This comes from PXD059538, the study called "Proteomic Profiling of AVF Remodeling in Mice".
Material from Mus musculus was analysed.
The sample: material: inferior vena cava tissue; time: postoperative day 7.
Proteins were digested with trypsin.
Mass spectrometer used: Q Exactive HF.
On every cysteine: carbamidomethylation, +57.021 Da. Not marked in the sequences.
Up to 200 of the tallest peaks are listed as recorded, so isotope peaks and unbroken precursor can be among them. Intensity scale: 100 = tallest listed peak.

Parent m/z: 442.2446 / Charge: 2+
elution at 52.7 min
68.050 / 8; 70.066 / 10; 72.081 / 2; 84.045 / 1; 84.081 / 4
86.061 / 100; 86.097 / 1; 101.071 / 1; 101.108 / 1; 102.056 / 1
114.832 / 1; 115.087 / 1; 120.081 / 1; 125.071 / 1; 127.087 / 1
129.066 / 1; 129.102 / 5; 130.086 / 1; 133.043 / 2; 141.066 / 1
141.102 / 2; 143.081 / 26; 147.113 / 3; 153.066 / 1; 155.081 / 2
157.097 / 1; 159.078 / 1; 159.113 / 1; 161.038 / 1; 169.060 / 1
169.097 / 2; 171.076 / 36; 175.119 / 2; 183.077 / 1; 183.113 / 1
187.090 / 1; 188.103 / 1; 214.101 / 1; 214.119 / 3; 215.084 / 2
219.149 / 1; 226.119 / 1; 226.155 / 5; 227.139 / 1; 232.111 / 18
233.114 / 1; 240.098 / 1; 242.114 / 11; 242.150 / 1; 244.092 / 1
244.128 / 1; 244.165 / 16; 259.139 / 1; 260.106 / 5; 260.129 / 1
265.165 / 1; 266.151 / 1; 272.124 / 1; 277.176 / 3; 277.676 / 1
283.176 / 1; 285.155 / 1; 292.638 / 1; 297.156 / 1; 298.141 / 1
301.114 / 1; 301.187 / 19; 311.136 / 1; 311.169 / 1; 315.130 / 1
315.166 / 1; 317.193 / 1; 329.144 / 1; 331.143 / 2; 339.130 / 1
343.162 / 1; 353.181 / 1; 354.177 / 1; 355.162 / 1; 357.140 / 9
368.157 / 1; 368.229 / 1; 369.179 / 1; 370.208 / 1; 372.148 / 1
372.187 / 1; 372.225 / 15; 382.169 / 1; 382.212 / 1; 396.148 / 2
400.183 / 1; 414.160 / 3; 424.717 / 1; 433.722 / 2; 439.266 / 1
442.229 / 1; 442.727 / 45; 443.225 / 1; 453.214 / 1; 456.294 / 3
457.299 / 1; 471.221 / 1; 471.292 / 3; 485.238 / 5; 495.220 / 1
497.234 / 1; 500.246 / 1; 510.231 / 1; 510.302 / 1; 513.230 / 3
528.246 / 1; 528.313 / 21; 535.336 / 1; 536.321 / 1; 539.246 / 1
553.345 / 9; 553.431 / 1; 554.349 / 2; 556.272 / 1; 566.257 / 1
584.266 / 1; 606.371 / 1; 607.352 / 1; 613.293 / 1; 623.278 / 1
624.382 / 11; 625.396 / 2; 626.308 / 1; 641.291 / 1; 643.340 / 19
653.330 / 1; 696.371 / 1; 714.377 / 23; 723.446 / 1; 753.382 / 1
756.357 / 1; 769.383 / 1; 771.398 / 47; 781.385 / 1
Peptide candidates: {"CVAPPALR": "90%"}
Modifications: only the fixed ones
Formula: C38H66N12O10S
Monoisotopic mass: 882.4746 Da
Explained intensity: 13%
Bond coverage: 5 of 7
From protein: Platelet glycoprotein Ib beta chain (Gp1bb, P56400)
Protein positions: 118-125
Protein's organism: Mus musculus
Residues whose order the peaks leave open: P5-L7
Annotated peaks:
immonium P	70.066
immonium V	72.081
immonium L/I	86.097
a1	133.043
y1	175.119
a2	232.111
a2 iso1	233.114
b2	260.106
y5^2	277.176
y5^2 iso1	277.676
b3	331.143
y4-NH3	439.266
y4	456.294
y4 iso1	457.299
y5-NH3	536.321
y5	553.345
y5 iso1	554.349
y6-NH3	607.352
y6	624.382
y7	723.446